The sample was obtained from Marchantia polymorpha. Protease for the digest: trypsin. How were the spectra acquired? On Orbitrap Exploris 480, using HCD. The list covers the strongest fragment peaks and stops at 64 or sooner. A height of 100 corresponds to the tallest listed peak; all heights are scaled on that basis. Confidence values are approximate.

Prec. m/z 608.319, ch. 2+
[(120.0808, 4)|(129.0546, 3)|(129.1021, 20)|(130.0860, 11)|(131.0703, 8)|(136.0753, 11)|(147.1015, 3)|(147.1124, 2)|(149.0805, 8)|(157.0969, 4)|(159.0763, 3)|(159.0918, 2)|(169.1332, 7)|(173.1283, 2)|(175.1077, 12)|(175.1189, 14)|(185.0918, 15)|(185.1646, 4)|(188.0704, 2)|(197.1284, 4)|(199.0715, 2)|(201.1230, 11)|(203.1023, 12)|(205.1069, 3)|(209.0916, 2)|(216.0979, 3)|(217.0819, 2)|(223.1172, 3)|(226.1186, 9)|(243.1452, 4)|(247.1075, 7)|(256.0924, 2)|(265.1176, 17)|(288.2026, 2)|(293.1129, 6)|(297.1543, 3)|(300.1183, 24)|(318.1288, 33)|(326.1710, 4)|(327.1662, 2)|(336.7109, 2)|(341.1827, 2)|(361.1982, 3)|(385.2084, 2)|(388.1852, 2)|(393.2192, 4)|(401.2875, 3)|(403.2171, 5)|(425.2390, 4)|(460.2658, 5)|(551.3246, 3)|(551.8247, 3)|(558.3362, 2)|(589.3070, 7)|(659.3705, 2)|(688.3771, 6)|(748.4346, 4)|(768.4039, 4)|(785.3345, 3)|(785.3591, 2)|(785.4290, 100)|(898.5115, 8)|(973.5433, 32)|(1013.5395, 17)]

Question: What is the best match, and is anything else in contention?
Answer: {"TTDIPVEVWR": "very strong, 99%"}

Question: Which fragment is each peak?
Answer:
785.4290 → y6
318.1288 → b3
300.1183 → b3-H2O
1013.5395 → y8
185.0918 → b2-H2O
175.1189 → y1
203.1023 → b2
175.1077 → a2
898.5115 → y7
169.1332 → int(PV-CO)
589.3070 → y4
688.3771 → y5
460.2658 → y3
393.2192 → y6++
425.2390 → int(DIPV)
197.1284 → int(PV)
326.1710 → int(DIP)
768.4039 → y6-NH3
361.1982 → y2
199.0715 → int(TD-H2O)
159.0918 → immonium W
217.0819 → int(TD)

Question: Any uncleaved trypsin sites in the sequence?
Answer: Count: 0.

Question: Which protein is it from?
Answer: methionine--tRNA ligase (Mp_6g20530, A0AAF6BU74), residues 389 to 398 (shared; other genes: 1).

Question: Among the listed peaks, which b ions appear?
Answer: b2 and b3.

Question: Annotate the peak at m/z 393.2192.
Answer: m/z 393.2192 corresponds to y6++, i.e. the last 6 residues (PVEVWR), charge 2+.